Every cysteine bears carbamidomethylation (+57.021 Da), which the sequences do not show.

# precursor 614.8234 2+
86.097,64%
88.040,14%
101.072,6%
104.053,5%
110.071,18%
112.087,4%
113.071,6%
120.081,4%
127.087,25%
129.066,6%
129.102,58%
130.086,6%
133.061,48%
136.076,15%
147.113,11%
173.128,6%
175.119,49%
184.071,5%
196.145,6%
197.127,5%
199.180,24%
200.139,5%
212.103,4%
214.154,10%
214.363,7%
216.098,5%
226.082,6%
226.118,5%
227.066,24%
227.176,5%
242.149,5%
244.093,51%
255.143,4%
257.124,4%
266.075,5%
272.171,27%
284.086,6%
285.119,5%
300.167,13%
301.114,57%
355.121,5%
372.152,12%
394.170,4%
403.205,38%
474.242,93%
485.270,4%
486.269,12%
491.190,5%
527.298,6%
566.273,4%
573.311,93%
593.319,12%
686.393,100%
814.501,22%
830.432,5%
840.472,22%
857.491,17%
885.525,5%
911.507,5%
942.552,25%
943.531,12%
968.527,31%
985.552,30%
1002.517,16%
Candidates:
* DQGAK(+43.01)LVAGGNR | probable
Molecular formula: C49H85N19O18; Calculated mass: 1227.6320 Da; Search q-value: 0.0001; From protein: aldehyde dehydrogenase (NAD(+)) (DPMN_103504, A0A9D4HA63); Measured neutral mass: 1227.632 Da
Matched peaks:
immonium L/I: 86.097
a_1: 88.040
immonium Q: 101.072
immonium R-NH3: 112.087
GA internal: 129.066
y_1: 175.119
a_2: 216.098
b_2-H2O: 226.082
b_2-NH3: 227.066
b_2: 244.093
QGA internal: 257.124
b_3-NH3: 284.086
GAK(+43.01) internal: 300.167
b_3: 301.114
b_4-NH3: 355.121
b_4: 372.152
y_4: 403.205
y_5: 474.242
y_6: 573.311
y_7: 686.393
y_8-NH3: 840.472
y_8: 857.491
y_9-NH3: 911.507
y_10-NH3: 968.527
y_10: 985.552

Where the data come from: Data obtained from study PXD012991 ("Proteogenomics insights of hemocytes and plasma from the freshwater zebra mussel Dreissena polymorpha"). Sample source (organism): Dreissena polymorpha. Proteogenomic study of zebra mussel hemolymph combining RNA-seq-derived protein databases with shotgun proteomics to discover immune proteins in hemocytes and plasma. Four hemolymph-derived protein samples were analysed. Peptides were generated by digestion with trypsin. The instrument in this experiment was Q Exactive.